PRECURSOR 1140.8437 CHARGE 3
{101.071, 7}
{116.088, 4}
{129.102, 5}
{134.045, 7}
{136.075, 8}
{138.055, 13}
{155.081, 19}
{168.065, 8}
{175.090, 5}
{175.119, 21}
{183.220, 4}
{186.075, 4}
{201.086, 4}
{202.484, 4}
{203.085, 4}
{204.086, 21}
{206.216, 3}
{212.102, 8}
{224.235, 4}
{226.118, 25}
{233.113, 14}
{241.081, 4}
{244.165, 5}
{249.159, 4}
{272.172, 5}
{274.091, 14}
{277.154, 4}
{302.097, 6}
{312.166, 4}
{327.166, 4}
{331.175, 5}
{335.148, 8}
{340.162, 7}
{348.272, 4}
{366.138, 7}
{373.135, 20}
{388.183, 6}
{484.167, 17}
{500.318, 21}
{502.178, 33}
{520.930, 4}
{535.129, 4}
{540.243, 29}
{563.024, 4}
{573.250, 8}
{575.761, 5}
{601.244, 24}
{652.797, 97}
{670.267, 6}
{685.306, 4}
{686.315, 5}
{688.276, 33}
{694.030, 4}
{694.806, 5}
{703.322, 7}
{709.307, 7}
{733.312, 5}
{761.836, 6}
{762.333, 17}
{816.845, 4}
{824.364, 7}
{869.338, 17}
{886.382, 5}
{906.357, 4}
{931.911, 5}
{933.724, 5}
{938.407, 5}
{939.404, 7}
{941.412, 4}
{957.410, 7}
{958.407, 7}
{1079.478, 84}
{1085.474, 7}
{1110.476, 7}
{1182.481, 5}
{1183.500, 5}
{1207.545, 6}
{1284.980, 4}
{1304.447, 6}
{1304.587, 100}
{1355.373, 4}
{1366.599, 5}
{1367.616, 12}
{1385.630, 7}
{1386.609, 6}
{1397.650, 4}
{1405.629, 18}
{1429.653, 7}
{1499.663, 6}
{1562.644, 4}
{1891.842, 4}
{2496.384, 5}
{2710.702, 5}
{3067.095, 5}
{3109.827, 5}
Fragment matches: 175.12 = y1 +R | 335.15 = y2 +C(cam) | 709.31 = y5 +C(cam)TL | 869.34 = y6 +C(cam) | 1079.48 = y8 +PL | 540.24 = y8^2+ | 575.76 = y9^2+ +A | 1207.55 = y10 +G | 1304.59 = y11 +P | 652.80 = y11^2+ | 1405.63 = y12 +T | 703.32 = y12^2+ | 302.10 = b3 +N(deam)GE | 373.14 = b4 +A | 502.18 = b5 +E | 601.24 = b6 +V | 688.28 = b7 +S | 886.38 = b9 +PT | 957.41 = b10 +A | 1085.47 = b12 +GA | 694.81 = y12-17^2+ | 938.41 = y19-17^2+ | 484.17 = b5-18 | 670.27 = b7-18 | 939.40 = b10-18 | 1366.60 = b15-18 | 573.25 = a6 | 155.08 = internal-PG | 201.09 = internal-EA | 226.12 = internal-PGA | 327.17 = internal-PTAG | 958.41 = b10 iso1
Peptide candidates: {"N(deam)GEAEVSPTAGAEAVSGGGSGTGATPGAPLC(cam)C(cam)TLC(cam)R": 0.90}
Modifications: deamidation on N1, carbamidomethylation on C31, carbamidomethylation on C32 and carbamidomethylation on C35
Calculated monoisotopic mass: 3419.5028 Da
Bond coverage: 17 of 35
Protein match: Interferon regulatory factor 2-binding protein 1 (IRF2BP1, Q8IU81)
Location: 472-507
Species: Homo sapiens
Observed mass: 3419.509 Da

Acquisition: Taxonomy: Homo sapiens. Recorded for this sample: method: strong cation exchange fractionation; extract: strong cation exchange peptide fraction; fraction: SCX fraction 2. Digestion protease: trypsin. Fragmentation used: HCD.